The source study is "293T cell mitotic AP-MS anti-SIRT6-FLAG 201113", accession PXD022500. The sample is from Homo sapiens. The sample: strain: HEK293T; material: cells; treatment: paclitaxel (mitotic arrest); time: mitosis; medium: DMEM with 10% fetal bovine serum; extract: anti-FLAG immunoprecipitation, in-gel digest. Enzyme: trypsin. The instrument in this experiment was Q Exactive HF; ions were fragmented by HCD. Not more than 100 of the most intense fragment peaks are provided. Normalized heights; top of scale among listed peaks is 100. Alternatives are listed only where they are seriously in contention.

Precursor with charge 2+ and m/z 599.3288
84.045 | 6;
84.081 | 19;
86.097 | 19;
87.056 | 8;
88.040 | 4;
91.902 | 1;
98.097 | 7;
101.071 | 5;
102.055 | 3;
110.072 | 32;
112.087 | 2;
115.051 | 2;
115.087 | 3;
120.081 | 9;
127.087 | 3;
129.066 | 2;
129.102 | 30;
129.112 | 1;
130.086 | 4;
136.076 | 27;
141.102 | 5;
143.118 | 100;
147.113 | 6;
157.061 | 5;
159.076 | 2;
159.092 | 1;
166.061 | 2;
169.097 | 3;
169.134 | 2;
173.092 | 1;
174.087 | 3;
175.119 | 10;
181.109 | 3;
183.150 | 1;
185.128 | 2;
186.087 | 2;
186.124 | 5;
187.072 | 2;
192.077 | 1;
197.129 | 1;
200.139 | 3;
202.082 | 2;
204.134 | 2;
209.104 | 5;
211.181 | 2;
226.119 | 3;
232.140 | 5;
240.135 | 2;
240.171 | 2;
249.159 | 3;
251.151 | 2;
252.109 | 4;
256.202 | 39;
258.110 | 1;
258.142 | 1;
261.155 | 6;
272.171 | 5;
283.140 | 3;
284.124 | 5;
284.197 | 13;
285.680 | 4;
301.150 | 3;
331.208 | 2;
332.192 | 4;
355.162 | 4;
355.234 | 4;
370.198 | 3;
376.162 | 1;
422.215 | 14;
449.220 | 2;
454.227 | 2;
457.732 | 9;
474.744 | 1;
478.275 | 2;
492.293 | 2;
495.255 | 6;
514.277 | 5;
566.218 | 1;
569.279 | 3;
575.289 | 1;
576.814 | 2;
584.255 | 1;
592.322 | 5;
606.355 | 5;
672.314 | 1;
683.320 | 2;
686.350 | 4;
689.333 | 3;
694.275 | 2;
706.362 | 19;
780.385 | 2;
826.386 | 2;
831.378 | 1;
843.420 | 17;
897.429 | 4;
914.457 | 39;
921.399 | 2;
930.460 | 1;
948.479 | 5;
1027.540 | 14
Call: [Carbamidomethyl]-ILAHNNFVGR
Estimated probability: 0.85
PTMs: carbamidomethylation on the N-terminus | Elemental formula: C53H84N18O14 | Monoisotopic mass: 1196.6414 Da | Precursor mass error: +1.3 ppm | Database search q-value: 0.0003 | Neutral mass: 1196.643 Da
Peak assignments:
m/z 175.119: y1
m/z 232.140: y2
m/z 331.208: y3
m/z 478.275: y4
m/z 592.322: y5
m/z 706.362: y6
m/z 843.420: y7
m/z 422.215: y7++
m/z 914.457: y8
m/z 457.732: y8++
m/z 1027.540: y9
m/z 514.277: y9++
m/z 284.197: b2
m/z 355.234: b3
m/z 492.293: b4
m/z 575.289: y5-NH3
m/z 689.333: y6-NH3
m/z 897.429: y8-NH3
m/z 449.220: y8-NH3++
m/z 143.118: a1
m/z 256.202: a2
m/z 181.109: internal AH-CO
m/z 185.128: internal LA
m/z 209.104: internal AH
m/z 252.109: internal HN
m/z 376.162: internal NNF
m/z 86.097: imm L/I
m/z 87.056: imm N
m/z 110.072: imm H
m/z 112.087: imm R-NH3
m/z 120.081: imm F
m/z 129.112: imm R